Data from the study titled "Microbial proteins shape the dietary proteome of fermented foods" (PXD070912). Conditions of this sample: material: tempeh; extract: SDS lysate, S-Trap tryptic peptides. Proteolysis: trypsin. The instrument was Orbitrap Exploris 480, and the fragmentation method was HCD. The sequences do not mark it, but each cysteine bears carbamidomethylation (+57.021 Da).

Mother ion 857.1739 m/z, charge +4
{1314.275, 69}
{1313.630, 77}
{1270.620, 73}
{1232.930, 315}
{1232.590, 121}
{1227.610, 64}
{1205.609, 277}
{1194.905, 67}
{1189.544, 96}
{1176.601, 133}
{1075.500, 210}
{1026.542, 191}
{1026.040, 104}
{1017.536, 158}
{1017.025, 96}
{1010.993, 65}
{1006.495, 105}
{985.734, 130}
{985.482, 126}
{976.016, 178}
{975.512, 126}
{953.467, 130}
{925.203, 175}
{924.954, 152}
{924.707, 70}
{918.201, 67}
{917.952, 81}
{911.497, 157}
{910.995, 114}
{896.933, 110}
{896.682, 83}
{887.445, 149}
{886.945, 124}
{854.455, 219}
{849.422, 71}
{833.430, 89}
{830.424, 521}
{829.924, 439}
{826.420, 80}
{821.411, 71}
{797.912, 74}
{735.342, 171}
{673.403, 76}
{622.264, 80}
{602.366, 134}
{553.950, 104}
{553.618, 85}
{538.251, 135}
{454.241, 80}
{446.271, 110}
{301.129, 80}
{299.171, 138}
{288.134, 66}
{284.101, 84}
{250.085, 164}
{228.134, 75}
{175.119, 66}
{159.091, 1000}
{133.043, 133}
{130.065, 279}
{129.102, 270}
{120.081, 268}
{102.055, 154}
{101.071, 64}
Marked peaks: 159.091 = imm W; 120.081 = imm F; 854.455 = b16++; 1075.500 = y9; 1026.542 = b19++ isotope; 976.016 = b18++ isotope; 250.085 = y2; 911.497 = b17++ isotope; 102.055 = imm E; 299.171 = b3; 538.251 = y9++; 133.043 = imm C(cam); 975.512 = b18++; 910.995 = b17++; 1026.040 = b19++; 1017.025 = b19-H2O++; 1189.544 = y10; 454.241 = int PNNK; 622.264 = y5; 228.134 = b2; 797.912 = b15++; 101.071 = imm Q
Candidate: LNALKPDNRIESEGGLIETWNPNNKPFQCA
Posterior probability: 90%
Elemental formula: C149H233N43O48S | Precursor mass error: -4.9 ppm | Matched intensity: 40% | Cleavages seen: 11 of 29 | Neutral mass: 3424.666 Da | Order taken from the database: L1-N2, L4-G15, P22-K25, P26-Q28, C29-A30